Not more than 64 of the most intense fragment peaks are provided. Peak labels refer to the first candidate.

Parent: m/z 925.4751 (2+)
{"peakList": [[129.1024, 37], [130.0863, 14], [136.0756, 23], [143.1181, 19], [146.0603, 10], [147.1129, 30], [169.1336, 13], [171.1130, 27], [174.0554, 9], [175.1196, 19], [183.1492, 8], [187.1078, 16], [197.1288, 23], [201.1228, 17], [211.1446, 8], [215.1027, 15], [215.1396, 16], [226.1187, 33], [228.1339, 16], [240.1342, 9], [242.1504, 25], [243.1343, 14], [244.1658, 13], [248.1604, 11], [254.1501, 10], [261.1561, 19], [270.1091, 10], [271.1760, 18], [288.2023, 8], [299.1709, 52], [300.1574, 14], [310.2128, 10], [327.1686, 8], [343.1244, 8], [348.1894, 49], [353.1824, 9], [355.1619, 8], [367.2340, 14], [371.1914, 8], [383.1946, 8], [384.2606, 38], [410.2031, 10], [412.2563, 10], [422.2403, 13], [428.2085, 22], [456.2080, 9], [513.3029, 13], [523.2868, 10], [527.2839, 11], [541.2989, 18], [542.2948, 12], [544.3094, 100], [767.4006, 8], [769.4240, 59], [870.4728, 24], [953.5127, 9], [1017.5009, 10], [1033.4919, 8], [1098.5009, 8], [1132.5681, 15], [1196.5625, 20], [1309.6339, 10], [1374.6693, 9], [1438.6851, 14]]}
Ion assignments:
- y1 +K, 147.1129
- y2 +N, 261.1561
- y3 +S, 348.1894
- y5 +PV, 544.3094
- y7 +PQ, 769.4240
- y8 +T, 870.4728
- y9 +M(diox), 1033.4919
- y10 +Y, 1196.5625
- y11 +I, 1309.6339
- y12 +E, 1438.6851
- b3 +AGL, 242.1504
- b4 +G, 299.1709
- b5 +I, 412.2563
- b6 +E, 541.2989
- y1-H2O, 129.1024
- y1-NH3, 130.0863
- y5-NH3, 527.2839
- b6-H2O, 523.2868
- a4, 271.1760
- a5, 384.2606
- a6, 513.3029
- internal-GL-CO, 143.1181
- internal-PV-CO, 169.1336
- internal-GL, 171.1130
- internal-VS, 187.1078
- internal-PV, 197.1288
- internal-IE-CO, 215.1396
- internal-PQ, 226.1187
- internal-GLG, 228.1339
- internal-IE, 243.1343
- internal-GIE, 300.1574
- internal-TPQ, 327.1686
- internal-PQPV, 422.2403
- Y immonium, 136.0756
Matches:
#1 AGLGIEIYM(diox)TPQPVSNK, good
Modifications: dioxidation on M9
Formula: C81H132N20O27S
Calculated mass: 1848.9291 Da
Explained intensity: 72%
Backbone bonds with an ion: 12 of 16
Protein's organism: Caenorhabditis elegans
Order not shown by the fragments: A1-L3, P11-Q12, P13-V14

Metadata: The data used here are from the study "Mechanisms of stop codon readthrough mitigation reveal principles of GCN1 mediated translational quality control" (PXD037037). The study's record names Caenorhabditis elegans and Homo sapiens. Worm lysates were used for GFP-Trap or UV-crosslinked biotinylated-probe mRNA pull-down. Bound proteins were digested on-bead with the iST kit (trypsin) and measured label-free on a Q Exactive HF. Peptides were produced with trypsin as the protease. Acquired on Q Exactive HF with HCD.